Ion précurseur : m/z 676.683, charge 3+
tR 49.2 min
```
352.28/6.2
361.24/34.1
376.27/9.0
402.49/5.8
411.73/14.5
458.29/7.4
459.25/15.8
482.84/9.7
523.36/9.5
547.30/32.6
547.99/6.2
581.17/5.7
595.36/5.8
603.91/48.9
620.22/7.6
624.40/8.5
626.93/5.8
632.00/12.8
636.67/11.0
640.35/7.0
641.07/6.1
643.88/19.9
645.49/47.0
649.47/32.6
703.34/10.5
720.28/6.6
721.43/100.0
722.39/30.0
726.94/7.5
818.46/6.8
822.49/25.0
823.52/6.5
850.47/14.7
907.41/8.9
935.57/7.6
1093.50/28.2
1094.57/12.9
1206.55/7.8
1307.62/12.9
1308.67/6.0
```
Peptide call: (+229.16)-DFTQEGGELTPTM(+15.99)K(+229.16)
Confidence: confident
Lower-ranked matches: none
Elemental formula: C82[13C]8H144N18[15N]2O30S
Monoisotopic mass: 2027.0287 Da
Bond coverage: 9 of 13
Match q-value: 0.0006
Precursor neutral mass: 2027.027 Da
Residues whose order the peaks leave open: D1-E5
Interpreted peaks: 361.24: y4^2 or b4^2 | 376.27: y1 | 411.73: y5^2 | 482.84: b7^2 | 523.36: y2 | 547.30: b8^2 | 603.91: b9^2 | 624.40: y3 | 645.49: b10-H2O^2 or y10-H2O^2 | 721.43: y4 | 722.39: y4+i | 822.49: y5 | 823.52: y5+i | 850.47: b5 | 907.41: b6 | 935.57: y6 | 1093.50: b8 | 1094.57: b8+i | 1206.55: b9 | 1307.62: b10 or y10

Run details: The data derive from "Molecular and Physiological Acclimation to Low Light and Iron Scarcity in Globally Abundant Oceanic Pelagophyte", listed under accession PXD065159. Taxon: Pelagomonas calceolata. Recorded for this sample: strain: CCMP1756; material: cells; medium: Aquil synthetic seawater; mixed conditions: iron replete, deplete and resupply at high and low light, day and night, plus pooled reference; fraction: 4. Enzyme: trypsin. The instrument was LTQ Orbitrap Velos, and the fragmentation method was CID. Fragment masses are of low resolution, good to about 0.5 m/z.